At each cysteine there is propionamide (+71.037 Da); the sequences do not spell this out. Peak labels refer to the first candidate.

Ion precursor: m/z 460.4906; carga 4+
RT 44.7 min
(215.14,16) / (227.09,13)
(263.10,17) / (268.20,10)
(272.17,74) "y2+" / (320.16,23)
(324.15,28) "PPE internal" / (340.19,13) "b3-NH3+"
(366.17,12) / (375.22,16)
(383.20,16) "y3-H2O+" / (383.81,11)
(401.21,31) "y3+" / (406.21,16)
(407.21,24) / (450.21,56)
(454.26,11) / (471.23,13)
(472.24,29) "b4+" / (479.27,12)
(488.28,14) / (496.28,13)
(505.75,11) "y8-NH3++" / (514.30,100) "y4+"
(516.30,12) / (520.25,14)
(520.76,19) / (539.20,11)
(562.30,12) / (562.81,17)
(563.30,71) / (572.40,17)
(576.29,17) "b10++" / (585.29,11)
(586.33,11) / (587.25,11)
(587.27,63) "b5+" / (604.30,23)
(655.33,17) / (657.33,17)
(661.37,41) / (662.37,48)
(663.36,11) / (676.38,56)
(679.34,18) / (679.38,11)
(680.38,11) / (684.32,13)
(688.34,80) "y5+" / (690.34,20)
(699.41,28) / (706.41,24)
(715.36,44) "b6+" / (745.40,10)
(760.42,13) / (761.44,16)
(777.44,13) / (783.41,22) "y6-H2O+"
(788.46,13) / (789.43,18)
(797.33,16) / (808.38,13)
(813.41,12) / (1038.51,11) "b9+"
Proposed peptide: KLDDDKPPEICLEPR [0.99]
Precursor error: +4.8 ppm
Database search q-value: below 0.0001
Protein: PHD finger protein 24 (PHF24, Q9UPV7)
Location: 110-124
Organism: Homo sapiens
Measured neutral mass: 1837.933 Da

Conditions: This one is from Homo sapiens. For digestion, trypsin was used. Recorded on timsTOF Pro.